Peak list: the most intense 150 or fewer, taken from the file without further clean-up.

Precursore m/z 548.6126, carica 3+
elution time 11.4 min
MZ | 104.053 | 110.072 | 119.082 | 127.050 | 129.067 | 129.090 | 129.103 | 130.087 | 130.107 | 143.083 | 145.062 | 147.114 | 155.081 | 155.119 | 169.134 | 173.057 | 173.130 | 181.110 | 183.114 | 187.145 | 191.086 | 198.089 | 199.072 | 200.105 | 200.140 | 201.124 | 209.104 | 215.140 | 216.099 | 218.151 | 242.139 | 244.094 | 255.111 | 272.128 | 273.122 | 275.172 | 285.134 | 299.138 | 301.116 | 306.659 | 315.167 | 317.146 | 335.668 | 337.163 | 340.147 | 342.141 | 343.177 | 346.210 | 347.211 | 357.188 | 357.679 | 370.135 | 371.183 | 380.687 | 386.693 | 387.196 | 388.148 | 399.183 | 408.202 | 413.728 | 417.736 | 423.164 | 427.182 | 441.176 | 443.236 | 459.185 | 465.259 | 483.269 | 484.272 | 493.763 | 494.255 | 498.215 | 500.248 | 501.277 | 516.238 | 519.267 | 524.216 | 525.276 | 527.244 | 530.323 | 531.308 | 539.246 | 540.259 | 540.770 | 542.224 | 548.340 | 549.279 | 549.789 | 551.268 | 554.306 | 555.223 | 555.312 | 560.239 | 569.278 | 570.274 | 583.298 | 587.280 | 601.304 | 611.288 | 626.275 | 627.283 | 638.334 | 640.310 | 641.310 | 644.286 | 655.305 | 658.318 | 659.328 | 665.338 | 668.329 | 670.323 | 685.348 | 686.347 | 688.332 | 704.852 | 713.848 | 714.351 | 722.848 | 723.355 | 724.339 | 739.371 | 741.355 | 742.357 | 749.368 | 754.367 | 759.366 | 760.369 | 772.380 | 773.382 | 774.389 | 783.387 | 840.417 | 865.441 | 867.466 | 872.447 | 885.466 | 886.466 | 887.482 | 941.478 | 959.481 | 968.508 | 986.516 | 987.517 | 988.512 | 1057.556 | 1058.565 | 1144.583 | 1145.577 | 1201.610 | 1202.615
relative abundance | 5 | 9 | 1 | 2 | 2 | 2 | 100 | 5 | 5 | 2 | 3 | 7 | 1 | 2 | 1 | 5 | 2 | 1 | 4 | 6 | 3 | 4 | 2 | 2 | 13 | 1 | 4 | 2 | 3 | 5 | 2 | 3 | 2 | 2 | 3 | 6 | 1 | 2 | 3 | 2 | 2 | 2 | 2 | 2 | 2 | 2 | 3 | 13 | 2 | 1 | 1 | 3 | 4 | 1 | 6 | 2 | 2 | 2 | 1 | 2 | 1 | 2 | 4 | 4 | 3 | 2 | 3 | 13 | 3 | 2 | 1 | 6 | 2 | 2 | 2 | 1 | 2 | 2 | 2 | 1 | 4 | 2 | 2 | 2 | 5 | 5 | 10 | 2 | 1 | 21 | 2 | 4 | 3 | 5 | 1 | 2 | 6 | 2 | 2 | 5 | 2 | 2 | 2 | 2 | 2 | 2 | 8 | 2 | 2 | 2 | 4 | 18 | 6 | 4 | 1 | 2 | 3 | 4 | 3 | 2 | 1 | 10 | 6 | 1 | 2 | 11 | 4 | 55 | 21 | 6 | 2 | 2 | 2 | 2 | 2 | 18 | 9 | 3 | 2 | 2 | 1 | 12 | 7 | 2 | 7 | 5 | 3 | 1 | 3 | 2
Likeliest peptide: AKN[Deamidated]GAGSATLSMAHAGAK (confidence 99%)
Modifications: deamidation on N3
Molecular formula: C67H114N22O24S
Calculated monoisotopic mass: 1642.8097 Da
Error: +3.8 ppm
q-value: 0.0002
Neutral mass: 1642.816 Da
What each peak is: 147.114: y1 | 218.151: y2 | 275.172: y3 | 346.210: y4 | 483.269: y5 | 242.139: y5++ | 554.306: y6 | 685.348: y7 | 343.177: y7++ | 772.380: y8 | 386.693: y8++ | 885.466: y9 | 443.236: y9++ | 986.516: y10 | 493.763: y10++ | 1057.556: y11 | 1144.583: y12 | 1201.610: y13 | 601.304: y13++ | 665.338: y15++ | 722.848: y16++ | 200.140: b2 | 315.167: b3 | 500.248: b6 | 587.280: b7 | 658.318: b8 | 759.366: b9 | 872.447: b10 | 959.481: b11 | 713.848: b16++ | 749.368: b17++ | 129.103: y1-H2O | 130.087: y1-NH3 | 201.124: y2-NH3 | 754.367: y8-H2O | 968.508: y10-H2O | 183.114: b2-NH3 | 640.310: b8-H2O | 741.355: b9-H2O | 371.183: b9-H2O++ | 941.478: b11-H2O | 127.050: internal GS-H2O | 129.067: internal GA | 145.062: internal GS | 173.057: internal N[Deamidated]G | 181.110: internal AH-CO | 187.145: internal TL-CO | 198.089: internal AGS-H2O | 200.105: internal AGA | 209.104: internal AH | 215.140: internal TL | 216.099: internal AGS | 244.094: internal N[Deamidated]GA | 273.122: internal GAGS | 301.116: internal N[Deamidated]GAG | 317.146: internal GSAT | 337.163: internal AHAG | 340.147: internal MAH | 104.053: Imm-M | 110.072: Imm-H | 130.107: y1-H2O isotope | 347.211: y4 isotope | 387.196: y8++ isotope | 484.272: y5 isotope | 555.312: y6 isotope | 686.347: y7 isotope | 714.351: b16++ isotope | 723.355: y16++ isotope | 742.357: b9-H2O isotope | 760.369: b9 isotope | 773.382: y8 isotope | 774.389: y8 2nd isotope | 886.466: y9 isotope | 987.517: y10 isotope | 1058.565: y11 isotope | 1145.577: y12 isotope | 1202.615: y13 isotope

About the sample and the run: The biological source of the sample is Saccharomyces cerevisiae. Conditions of this sample: material: mitochondria; genotype: wild type; method: Orbitrap Exploris 480, DDA positive mode. Protease used: trypsin. Method used for fragmentation: HCD.